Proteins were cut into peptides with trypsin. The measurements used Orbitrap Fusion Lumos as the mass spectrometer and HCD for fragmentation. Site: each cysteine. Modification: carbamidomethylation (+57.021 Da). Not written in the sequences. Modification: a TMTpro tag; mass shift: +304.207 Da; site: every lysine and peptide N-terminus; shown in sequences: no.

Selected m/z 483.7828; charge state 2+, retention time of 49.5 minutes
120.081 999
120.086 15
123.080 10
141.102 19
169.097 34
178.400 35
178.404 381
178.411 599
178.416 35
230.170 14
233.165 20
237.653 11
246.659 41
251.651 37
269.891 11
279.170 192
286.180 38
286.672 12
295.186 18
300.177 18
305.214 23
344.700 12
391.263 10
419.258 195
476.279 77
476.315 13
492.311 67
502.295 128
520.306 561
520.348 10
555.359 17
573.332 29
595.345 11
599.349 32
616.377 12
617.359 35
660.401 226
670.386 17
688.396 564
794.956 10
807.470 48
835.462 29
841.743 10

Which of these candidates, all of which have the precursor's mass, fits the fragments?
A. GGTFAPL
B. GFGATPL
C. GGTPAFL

GGTPAFL, choice C. Matching b and y ions: 3 for A, 1 for B and 6 for C.

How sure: fairly high, 95%
Fragment ions:
120.08: F immonium
688.40: b5
520.31: b3
660.40: a5
419.26: b2
279.17: y2
502.30: b3-H2O
492.31: a3
807.47: a6
617.36: b4
169.10: int PA
599.35: b4-H2O
835.46: b6
305.21: tag ion
141.10: int PA-CO
670.39: b5-H2O
391.26: a2